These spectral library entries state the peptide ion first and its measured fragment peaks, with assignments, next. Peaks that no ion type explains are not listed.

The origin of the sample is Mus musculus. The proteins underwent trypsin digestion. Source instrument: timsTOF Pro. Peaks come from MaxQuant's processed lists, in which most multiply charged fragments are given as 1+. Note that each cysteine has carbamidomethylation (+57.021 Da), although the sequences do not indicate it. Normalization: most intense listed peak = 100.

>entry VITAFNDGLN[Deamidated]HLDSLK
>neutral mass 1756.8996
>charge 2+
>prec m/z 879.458
mz[296.194]=18 (b3-18)
mz[314.205]=25 (b3)
mz[320.157]=5 (int TAF)
mz[347.226]=13 (y3)
mz[367.231]=23 (b4-18)
mz[385.242]=12 (b4)
mz[434.199]=6 (int TAFN)
mz[448.182]=5 (int AFND)
mz[462.253]=26 (y4)
mz[481.205]=4 (int N[Deamidated]HLD)
mz[504.316]=5 (a5)
mz[532.309]=11 (b5)
mz[575.336]=38 (y5)
mz[646.354]=4 (b6)
mz[712.395]=81 (y6)
mz[743.373]=4 (b7-18)
mz[761.378]=6 (b7)
mz[818.402]=7 (b8)
mz[827.423]=81 (y7)
mz[940.507]=12 (y8)
mz[997.530]=69 (y9)
mz[1094.540]=5 (y10-18)
mz[1112.555]=44 (y10)
mz[1183.575]=7 (b11)
mz[1208.582]=8 (y11-18)
mz[1226.600]=60 (y11)
mz[1356.649]=13 (y12-17)
mz[1373.665]=76 (y12)
mz[1426.699]=4 (y13-18)
mz[1444.704]=30 (y13)
mz[1527.741]=18 (y14-18)
mz[1545.752]=93 (y14)
mz[1640.818]=12 (y15-18)
mz[1757.903]=100 (precursor)
//
Estimated probability: 0.99